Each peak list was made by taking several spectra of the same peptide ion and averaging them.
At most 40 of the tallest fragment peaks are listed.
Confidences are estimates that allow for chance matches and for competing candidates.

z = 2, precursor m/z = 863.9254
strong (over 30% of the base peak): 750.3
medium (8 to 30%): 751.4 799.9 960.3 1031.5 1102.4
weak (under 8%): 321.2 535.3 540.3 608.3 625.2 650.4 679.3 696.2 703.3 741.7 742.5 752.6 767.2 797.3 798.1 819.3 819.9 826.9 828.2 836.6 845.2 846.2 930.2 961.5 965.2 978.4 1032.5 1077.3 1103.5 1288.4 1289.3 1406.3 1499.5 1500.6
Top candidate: GAVPNWAAYFDTLSSK (confident)
Mods: none
Matched intensity: 73%
Bond coverage: 8 of 15
Protein match: Stress response protein ish1 (ish1, Q9Y7X6)
Organism: Schizosaccharomyces pombe
Annotated peaks:
m/z 625.2: b6
m/z 650.4: y6
m/z 696.2: b7
m/z 750.3: y13(2+)
m/z 767.2: b8
m/z 797.3: y7
m/z 799.9: y14(2+)
m/z 960.3: y8
m/z 1031.5: y9
m/z 1032.5: y9+i
m/z 1102.4: y10
m/z 1103.5: y10+i
m/z 1288.4: y11
m/z 1289.3: y11+i
m/z 1499.5: y13
m/z 1500.6: y13+i

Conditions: The sample was taken from Schizosaccharomyces pombe. How were the ions fragmented? By CID. Low-resolution MS/MS; allow 0.5 m/z on fragment masses.